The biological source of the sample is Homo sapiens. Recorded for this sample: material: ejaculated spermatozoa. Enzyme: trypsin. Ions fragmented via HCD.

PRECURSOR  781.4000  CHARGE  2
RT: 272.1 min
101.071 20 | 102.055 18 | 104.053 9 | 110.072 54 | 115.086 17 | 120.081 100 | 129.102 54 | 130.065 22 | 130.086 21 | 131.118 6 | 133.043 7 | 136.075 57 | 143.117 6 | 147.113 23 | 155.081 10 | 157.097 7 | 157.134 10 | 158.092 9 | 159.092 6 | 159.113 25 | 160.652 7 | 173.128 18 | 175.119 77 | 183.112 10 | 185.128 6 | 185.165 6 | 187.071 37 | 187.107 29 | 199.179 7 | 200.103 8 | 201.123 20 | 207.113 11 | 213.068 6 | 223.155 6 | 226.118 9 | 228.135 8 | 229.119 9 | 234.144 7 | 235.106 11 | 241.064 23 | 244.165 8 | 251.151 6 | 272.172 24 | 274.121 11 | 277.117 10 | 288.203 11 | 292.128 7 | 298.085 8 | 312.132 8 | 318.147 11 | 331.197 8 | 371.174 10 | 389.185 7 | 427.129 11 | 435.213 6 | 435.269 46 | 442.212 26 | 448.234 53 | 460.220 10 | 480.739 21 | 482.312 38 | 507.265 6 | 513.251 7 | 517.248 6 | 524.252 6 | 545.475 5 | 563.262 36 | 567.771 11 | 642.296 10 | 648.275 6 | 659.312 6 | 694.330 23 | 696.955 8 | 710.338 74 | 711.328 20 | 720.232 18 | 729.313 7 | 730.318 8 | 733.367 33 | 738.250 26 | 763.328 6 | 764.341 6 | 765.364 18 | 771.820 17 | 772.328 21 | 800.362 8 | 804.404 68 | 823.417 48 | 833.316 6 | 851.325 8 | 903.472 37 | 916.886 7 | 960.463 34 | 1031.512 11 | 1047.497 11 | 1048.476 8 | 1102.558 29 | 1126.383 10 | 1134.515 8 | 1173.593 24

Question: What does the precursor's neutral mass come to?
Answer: 1560.785 Da, from (m/z − 1.00728) × 2.

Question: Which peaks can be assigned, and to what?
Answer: 175.119 [y1], 288.203 [y2], 448.234 [y3], 563.262 [y4], 733.367 [y6], 804.404 [y7], 903.472 [y8], 1031.512 [y9], 1102.558 [y10], 1173.593 [y11], 187.107 [b2], 318.147 [b3], 389.185 [b4], 460.220 [b5], 659.312 [b7], 158.092 [y1-NH3], 371.174 [b4-H2O], 442.212 [b5-H2O], 513.251 [b6-H2O], 642.296 [b7-NH3], 159.113 [a2], 228.135 [internal-VAG], 274.121 [internal-MAA], 101.071 [immonium Q], 104.053 [immonium M], 133.043 [immonium C(cam)]

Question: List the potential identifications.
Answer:
1) SVMAAAQVAGLN(+0.98)C(+57.02)LR [90%]

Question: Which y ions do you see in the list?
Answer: y1, y2, y3, y4, y6, y7, y8, y9, y10 and y11.

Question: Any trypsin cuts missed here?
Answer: None.

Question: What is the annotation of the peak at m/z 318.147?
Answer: The signal at m/z 318.147 corresponds to b3, namely the first 3 residues (SVM), charge 1+.